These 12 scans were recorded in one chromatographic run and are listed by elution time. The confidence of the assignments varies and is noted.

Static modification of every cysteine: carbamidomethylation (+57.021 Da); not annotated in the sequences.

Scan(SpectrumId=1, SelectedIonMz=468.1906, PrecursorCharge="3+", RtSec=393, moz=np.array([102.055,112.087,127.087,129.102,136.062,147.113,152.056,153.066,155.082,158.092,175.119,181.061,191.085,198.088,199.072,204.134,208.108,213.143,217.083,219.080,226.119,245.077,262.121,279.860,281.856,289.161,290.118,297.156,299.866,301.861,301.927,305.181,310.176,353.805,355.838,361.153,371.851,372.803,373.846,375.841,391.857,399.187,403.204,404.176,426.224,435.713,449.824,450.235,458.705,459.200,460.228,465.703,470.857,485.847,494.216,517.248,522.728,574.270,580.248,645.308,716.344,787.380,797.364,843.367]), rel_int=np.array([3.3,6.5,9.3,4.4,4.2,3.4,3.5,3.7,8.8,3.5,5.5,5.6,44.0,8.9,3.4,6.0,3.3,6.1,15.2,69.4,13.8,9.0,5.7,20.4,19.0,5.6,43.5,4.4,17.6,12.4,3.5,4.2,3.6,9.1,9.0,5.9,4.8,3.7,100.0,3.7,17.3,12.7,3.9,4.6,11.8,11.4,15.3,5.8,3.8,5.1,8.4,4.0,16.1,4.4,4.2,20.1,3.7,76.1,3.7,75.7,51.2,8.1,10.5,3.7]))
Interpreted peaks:
102.055 E immonium
112.087 R-NH3 immonium
158.092 y1-NH3
175.119 y1
217.083 a2
245.077 b2
262.121 y5-H2O++
289.161 y3
426.224 y4
465.703 y9++
494.216 y10++
522.728 y11++
843.367 y8
Proposed sequence: DEGGGGSSSQDHGGR (high, 90%)
Modified residues: none; Molecular formula: C51H79N21O26; Precursor mass error: -0.4 ppm; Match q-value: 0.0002

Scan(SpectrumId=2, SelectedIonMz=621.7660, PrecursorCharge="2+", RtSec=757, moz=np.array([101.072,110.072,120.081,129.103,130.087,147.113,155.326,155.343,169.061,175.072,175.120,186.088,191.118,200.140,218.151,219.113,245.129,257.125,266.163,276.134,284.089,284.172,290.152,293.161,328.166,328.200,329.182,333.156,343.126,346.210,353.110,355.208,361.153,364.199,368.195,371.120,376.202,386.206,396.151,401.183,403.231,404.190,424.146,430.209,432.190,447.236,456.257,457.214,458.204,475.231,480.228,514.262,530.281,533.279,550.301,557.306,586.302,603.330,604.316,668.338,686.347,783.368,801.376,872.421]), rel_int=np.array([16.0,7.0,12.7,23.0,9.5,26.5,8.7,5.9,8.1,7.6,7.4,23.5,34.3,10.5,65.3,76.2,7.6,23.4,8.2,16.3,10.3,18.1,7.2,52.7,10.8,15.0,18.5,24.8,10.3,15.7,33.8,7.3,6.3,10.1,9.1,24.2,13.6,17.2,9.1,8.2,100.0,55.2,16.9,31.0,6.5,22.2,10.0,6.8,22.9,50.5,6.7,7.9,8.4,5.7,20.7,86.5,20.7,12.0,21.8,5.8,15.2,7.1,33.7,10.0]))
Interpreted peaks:
101.072 Q immonium
110.072 H immonium
129.103 y1-H2O
130.087 y1-NH3
147.113 y1
169.061 b2
266.163 y2-H2O
284.089 b3
284.172 y2
343.126 a4
353.110 b4-H2O
355.208 y3
371.120 b4
424.146 b5-H2O
456.257 y4
480.228 y9++
557.306 y5
668.338 y6-H2O
686.347 y6
783.368 y7-H2O
801.376 y7
872.421 y8
Proposed sequence: [Gln->pyro-Glu]-QGDSADETTAHK (very high, 99%)
Modified residues: cyclisation to pyroglutamate on the N-terminus; Molecular formula: C49H75N15O23; Precursor mass error: +1.1 ppm; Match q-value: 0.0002

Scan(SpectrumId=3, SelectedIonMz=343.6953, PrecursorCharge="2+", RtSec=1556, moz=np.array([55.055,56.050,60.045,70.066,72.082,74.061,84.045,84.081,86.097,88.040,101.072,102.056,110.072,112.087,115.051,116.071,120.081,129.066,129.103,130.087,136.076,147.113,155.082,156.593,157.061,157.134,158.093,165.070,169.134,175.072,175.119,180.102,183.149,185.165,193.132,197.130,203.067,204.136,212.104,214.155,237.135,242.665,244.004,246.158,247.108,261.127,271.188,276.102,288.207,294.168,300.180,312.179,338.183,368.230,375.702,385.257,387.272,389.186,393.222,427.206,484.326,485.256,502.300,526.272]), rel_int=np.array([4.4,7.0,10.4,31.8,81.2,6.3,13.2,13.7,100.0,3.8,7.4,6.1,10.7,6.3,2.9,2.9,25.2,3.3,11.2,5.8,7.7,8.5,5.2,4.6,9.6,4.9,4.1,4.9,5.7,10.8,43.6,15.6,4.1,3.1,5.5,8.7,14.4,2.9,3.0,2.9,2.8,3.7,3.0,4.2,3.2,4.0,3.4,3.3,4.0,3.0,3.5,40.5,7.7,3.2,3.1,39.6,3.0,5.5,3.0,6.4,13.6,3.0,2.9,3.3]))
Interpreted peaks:
60.045 a1
70.066 P immonium
84.081 K-NH3 immonium
86.097 L/I immonium
129.103 y1-H2O
130.087 y1-NH3
147.113 y1
204.136 y2
300.180 y6++
502.300 y5
Proposed sequence: SPNLAGK (high, 90%)
Modified residues: none; Molecular formula: C29H51N9O10; Precursor mass error: +0.2 ppm; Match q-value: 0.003

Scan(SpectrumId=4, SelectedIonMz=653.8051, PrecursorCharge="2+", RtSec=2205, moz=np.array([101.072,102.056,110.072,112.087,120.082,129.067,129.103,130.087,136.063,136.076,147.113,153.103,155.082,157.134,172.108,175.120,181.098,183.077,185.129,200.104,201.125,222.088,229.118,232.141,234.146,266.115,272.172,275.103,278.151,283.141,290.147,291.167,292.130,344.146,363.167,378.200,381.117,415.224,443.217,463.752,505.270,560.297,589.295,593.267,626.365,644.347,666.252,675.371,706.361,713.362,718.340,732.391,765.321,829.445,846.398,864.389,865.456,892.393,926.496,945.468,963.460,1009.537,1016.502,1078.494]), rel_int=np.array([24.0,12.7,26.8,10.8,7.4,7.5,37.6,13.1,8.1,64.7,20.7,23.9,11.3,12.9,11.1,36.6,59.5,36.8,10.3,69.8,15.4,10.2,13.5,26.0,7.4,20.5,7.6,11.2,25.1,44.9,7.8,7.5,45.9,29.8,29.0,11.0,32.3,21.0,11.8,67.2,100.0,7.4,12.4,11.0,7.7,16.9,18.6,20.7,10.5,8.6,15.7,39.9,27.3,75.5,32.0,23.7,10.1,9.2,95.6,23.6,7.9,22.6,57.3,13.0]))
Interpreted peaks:
102.056 E immonium
112.087 R-NH3 immonium
175.120 y1
201.125 a2
229.118 b2
344.146 b3
443.217 b4
666.252 y5
765.321 y6
864.389 y7
963.460 y8
1078.494 y9
Proposed sequence: VEDVVVSDECR (high, 90%)
Modified residues: only the fixed ones; Molecular formula: C52H87N15O22S; Precursor mass error: +6.6 ppm; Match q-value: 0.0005

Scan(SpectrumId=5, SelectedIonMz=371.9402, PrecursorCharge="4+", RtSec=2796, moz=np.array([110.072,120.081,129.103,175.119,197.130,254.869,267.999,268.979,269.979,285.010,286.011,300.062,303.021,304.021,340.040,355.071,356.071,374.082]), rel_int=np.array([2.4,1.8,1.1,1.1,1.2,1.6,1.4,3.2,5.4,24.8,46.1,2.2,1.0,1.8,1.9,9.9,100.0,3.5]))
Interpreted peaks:
110.072 H immonium
120.081 F immonium
175.119 y1
197.130 a2
Proposed sequence: [Gln->pyro-Glu]-QLFHHLPHETSR (low, 60%); or another sequence or form (low, 40%)

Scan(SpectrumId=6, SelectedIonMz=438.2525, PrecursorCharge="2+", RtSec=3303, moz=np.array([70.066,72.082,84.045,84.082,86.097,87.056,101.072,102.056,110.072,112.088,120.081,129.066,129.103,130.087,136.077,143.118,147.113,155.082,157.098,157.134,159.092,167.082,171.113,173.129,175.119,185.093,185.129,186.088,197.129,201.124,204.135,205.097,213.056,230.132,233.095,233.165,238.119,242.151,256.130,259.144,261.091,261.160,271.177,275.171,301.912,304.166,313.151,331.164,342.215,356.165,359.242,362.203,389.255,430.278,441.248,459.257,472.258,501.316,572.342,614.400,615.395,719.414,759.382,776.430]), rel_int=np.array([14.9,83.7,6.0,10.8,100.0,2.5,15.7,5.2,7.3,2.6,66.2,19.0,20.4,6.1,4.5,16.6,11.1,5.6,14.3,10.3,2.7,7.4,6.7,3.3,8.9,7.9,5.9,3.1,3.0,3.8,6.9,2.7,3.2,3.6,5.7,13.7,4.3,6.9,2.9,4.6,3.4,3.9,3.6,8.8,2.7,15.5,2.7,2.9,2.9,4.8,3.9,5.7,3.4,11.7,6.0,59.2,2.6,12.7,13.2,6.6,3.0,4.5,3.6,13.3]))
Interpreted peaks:
70.066 P immonium
72.082 V immonium
84.082 K-NH3 immonium
86.097 L/I immonium
101.072 internal AG-CO
120.081 F immonium
129.066 internal AG
129.103 a2
130.087 y1-NH3
147.113 y1
157.098 b2
167.082 internal PS-H2O
185.093 internal PS
204.135 y2
205.097 internal GF
230.132 y5++
233.165 internal FL-CO
238.119 internal PSA-H2O
256.130 internal PSA
261.160 internal FL
275.171 y3
304.166 b3
313.151 internal PSAG
362.203 y4
441.248 y5-H2O
459.257 y5
572.342 y6
719.414 y7
776.430 y8
Proposed sequence: VGFLPSAGK (very high, 99%)
Modified residues: none; Molecular formula: C41H66N10O11; Precursor mass error: -0.9 ppm; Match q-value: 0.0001

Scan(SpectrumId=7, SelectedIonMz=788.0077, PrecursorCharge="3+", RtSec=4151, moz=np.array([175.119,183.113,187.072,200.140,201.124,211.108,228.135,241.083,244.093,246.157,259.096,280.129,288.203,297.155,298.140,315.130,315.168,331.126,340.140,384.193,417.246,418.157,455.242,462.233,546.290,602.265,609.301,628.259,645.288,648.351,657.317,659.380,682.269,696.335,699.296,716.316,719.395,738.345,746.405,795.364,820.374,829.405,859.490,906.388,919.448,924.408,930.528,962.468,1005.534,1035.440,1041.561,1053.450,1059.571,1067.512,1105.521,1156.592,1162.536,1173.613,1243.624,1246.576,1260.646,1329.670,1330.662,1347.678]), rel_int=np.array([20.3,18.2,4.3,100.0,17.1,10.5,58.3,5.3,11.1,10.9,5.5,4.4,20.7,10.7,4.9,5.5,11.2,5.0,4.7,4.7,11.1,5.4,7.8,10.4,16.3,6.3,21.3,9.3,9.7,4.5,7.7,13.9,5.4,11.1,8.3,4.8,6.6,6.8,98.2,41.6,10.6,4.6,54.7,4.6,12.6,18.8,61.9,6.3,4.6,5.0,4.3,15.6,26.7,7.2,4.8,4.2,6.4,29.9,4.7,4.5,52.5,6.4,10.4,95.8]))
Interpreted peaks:
175.119 y1
241.083 b2-H2O
259.096 b2
288.203 y2
648.351 y5
699.296 b6-H2O
719.395 y6
962.468 y8
Proposed sequence: EEEELSSQM[Oxidation]SSFNEAMTQIR (high, 90%)
Modified residues: oxidation on M9; Molecular formula: C95H152N26O40S2; Precursor mass error: -3.7 ppm; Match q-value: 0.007

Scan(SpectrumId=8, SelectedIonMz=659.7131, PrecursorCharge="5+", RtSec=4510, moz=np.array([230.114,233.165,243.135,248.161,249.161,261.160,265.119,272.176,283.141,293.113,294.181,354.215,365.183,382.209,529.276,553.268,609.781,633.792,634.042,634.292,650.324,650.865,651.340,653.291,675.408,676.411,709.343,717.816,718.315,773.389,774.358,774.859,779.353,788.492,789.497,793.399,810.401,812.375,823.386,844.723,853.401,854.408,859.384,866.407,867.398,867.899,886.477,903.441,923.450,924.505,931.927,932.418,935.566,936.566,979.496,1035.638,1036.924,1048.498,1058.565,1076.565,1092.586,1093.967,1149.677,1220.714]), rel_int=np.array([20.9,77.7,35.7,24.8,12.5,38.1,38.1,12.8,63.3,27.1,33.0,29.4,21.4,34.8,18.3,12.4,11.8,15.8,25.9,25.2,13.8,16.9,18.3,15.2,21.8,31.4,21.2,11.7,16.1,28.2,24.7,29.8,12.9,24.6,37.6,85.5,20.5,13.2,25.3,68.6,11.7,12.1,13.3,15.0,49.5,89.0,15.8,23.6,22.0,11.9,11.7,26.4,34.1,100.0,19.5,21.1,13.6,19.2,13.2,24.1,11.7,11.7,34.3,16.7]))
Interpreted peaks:
233.165 a2
248.161 y2
261.160 b2
553.268 b4
650.324 b5
779.353 y19+++
812.375 y20+++
844.723 y21+++
1058.565 y9
Proposed sequence: FLYEPLPVESHLDHCM[Oxidation]HDHFNAEIVTK (high, 90%)
Modified residues: oxidation on M16; Molecular formula: C148H216N38O44S2; Precursor mass error: +0.5 ppm; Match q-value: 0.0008

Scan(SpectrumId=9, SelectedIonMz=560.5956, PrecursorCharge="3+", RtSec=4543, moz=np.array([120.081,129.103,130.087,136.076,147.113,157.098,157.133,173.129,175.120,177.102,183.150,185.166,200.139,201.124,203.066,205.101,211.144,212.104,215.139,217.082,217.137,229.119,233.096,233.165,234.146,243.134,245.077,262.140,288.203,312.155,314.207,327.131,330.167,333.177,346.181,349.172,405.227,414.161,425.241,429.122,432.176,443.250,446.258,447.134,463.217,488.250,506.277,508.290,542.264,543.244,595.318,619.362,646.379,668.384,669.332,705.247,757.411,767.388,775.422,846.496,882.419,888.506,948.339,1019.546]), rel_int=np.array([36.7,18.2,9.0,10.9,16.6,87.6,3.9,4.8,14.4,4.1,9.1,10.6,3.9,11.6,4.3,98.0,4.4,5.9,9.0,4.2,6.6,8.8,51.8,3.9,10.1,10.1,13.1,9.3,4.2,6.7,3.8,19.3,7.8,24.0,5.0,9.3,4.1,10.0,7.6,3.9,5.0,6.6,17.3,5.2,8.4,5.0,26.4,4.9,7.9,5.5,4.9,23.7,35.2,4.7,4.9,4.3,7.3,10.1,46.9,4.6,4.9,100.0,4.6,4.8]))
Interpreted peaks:
175.120 y1
327.131 b4-CH4SO
405.227 y3
506.277 y4
619.362 y5
705.247 b7
846.496 y7
948.339 b9
Proposed sequence: AGDM[Oxidation]ENAENILTVMR (high, 90%)
Modified residues: oxidation on M4; Molecular formula: C67H114N20O26S2; Precursor mass error: -0.3 ppm; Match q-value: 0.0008

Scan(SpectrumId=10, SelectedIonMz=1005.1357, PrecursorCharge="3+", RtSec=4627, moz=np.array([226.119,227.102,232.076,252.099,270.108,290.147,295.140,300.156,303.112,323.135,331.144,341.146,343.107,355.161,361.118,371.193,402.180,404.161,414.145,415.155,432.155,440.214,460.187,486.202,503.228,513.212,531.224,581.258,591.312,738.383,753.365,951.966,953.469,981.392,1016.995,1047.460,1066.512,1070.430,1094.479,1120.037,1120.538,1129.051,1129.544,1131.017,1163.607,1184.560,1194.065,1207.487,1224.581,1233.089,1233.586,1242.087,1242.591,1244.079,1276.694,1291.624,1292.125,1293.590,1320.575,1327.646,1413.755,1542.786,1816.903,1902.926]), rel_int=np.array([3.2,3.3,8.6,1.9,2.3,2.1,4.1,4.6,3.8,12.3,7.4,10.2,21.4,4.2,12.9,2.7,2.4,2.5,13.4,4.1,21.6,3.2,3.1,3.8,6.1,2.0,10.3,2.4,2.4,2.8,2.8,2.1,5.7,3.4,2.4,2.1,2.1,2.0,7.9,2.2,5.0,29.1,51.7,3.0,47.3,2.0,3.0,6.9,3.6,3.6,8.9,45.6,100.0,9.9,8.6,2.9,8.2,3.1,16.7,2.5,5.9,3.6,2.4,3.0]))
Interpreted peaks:
226.119 internal PQ
227.102 internal PE
232.076 internal AC
290.147 y2
303.112 internal ACA
331.144 internal CAV
343.107 b3-H2O
355.161 internal EPQ
361.118 b3
402.180 internal ACAV
404.161 a4
414.145 b4-H2O
432.155 b4
503.228 a5
513.212 b5-H2O
531.224 b5
581.258 internal PEPQE
591.312 y5
738.383 y6
951.966 y17++
953.469 y8
1120.037 y20-H2O++
1120.538 y20-NH3++
1129.051 y20++
1129.544 y20++ 13C
1163.607 y10
1184.560 y21-H2O++
1233.089 y22-H2O++
1233.586 y22-NH3++
1242.087 y22++
1242.591 y22++ 13C
1276.694 y11
1291.624 y23++
1292.125 y23++ 13C
1413.755 y12
1542.786 y13
1902.926 y17
Proposed sequence: EACAVPEPQESGSEEHLPLSQFTTVDR (very high, 99%)
Modified residues: only the fixed ones; Molecular formula: C127H197N35O48S; Precursor mass error: +2.7 ppm; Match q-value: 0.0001

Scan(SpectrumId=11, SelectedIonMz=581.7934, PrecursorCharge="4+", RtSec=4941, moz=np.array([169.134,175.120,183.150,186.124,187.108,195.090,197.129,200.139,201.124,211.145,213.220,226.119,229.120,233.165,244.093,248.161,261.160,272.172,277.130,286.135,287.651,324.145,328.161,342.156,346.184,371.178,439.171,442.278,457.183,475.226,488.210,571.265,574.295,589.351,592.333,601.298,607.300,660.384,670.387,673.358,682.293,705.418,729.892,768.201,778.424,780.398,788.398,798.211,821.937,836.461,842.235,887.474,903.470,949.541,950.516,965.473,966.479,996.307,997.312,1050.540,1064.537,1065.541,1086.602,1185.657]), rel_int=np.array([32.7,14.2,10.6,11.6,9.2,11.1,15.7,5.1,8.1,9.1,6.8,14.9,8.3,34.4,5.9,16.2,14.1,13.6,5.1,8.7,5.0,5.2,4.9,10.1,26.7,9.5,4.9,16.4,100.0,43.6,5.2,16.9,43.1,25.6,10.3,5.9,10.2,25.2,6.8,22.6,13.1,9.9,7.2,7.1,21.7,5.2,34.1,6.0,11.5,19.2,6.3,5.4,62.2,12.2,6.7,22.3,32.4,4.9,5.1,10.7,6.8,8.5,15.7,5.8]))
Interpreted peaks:
195.090 b2
248.161 y2
324.145 b3-H2O
342.156 b3
371.178 internal PLC
439.171 b4-H2O
457.183 b4
592.333 y6
607.300 b16+++
673.358 y12++
682.293 b6
705.418 y7
729.892 y13++
778.424 y14++
821.937 y15++
836.461 y8
949.541 y9
1065.541 y19++
1086.602 y10
1185.657 y11
Proposed sequence: HGFDPQSPLCVHIMLSGTVTK (very high, 99%)
Modified residues: only the fixed ones; Molecular formula: C102H162N28O30S2; Precursor mass error: -0.3 ppm; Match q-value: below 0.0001
Looks chimeric with: LFDQAFGLPR [z=2] - y1 175.120, b2 261.160, y2 272.172, y4 442.278, y5 589.351, y6 660.384, y8 903.470, y9 1050.540

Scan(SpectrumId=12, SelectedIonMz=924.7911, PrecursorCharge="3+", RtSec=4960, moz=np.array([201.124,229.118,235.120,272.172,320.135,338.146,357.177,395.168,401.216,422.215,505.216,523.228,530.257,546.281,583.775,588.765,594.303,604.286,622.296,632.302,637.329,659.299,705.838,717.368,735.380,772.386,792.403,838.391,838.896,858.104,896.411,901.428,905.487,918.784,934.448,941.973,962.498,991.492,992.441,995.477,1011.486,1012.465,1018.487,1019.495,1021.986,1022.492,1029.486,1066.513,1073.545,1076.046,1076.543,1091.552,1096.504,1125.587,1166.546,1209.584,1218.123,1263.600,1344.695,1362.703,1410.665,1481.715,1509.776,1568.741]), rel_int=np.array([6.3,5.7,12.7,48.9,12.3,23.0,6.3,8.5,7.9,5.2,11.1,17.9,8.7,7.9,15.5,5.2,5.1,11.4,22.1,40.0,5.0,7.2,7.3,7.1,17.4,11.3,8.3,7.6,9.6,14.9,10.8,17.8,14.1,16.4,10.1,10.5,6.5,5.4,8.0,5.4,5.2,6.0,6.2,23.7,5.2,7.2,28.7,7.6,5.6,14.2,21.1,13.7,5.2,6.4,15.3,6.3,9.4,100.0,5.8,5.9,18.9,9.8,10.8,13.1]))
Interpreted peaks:
201.124 internal LS
235.120 internal PH
272.172 y2
320.135 b3-H2O
338.146 b3
357.177 internal GLGE
395.168 b4
401.216 y3
422.215 internal HGQV
505.216 b5-H2O
523.228 b5
530.257 y4
546.281 b11++
583.775 y9++
594.303 b12-NH3++
604.286 b6-H2O
622.296 b6
632.302 y10++
637.329 b13-H2O++
659.299 y5
705.838 y11++
717.368 b7-H2O
735.380 b7
772.386 y6
792.403 b8
858.104 y23+++
901.428 y7
905.487 b9
918.784 prec-H2O+++
934.448 y16++
962.498 b10
1011.486 y8-H2O
1012.465 y8-NH3
1019.495 y18++
1029.486 y8
1073.545 b11-H2O
1076.046 y19++
1076.543 y19++ 13C
1091.552 b11
1125.587 y20++
1166.546 y9
1218.123 y22++
1263.600 y10
1344.695 b14-H2O
1362.703 b14
1410.665 y11
1481.715 y12
1509.776 b15
1568.741 y13
Proposed sequence: EAHGQVLGLGELSAFPHQELEEEPR (very high, 99%)
Modified residues: none; Molecular formula: C121H186N34O41; Precursor mass error: -0.0 ppm; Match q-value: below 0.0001

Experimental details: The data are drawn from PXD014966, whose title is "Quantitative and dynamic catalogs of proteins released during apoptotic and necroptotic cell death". The sample originates from Homo sapiens. Peptides were generated by digestion with trypsin. Spectra were acquired by HCD fragmentation.